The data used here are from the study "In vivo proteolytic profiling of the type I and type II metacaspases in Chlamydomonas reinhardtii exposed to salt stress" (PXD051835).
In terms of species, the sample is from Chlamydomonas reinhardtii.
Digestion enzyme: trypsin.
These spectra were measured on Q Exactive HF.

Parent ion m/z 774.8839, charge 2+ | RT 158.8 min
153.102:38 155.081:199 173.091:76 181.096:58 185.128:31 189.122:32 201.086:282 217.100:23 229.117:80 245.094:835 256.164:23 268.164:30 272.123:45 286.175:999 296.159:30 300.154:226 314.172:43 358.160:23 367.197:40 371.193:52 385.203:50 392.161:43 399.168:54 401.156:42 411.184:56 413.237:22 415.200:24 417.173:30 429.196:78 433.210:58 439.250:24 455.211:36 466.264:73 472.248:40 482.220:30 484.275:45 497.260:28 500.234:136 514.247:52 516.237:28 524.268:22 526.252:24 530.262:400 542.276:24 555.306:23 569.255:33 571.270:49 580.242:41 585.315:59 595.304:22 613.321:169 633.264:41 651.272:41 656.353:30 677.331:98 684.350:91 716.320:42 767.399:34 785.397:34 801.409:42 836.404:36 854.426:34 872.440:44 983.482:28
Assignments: internal PG at 155.081 | a2 at 173.091 | internal AL at 185.128 | y2 at 189.122 | b2 at 201.086 | internal PM[+15.9949]-28 at 217.100 | internal EV at 229.117 | internal PM[+15.9949] at 245.094 | internal ALA at 256.164 | y3-18 at 268.164 | y3 at 286.175 | internal EAL-18 at 296.159 | b3 at 300.154 | internal EAL at 314.172 | internal EVE at 358.160 | internal FPM[+15.9949] at 392.161 | internal PM[+15.9949]PG at 399.168 | b4-18 at 411.184 | internal VEAL at 413.237 | y4-18 at 415.200 | b4 at 429.196 | y4 at 433.210 | y5-64 at 466.264 | b5-18 at 482.220 | b5 at 500.234 | y5 at 530.262 | b6-18 at 595.304 | b6 at 613.321 | y6 at 677.331 | b7 at 684.350 | b8 at 785.397 | y8-64 at 801.409 | b9-18 at 854.426 | b9 at 872.440
ID: AEVEALATSFPM[+15.9949]PGL (prob. 99%)
Modified residues: oxidation on M12
Precursor error: -0.6 ppm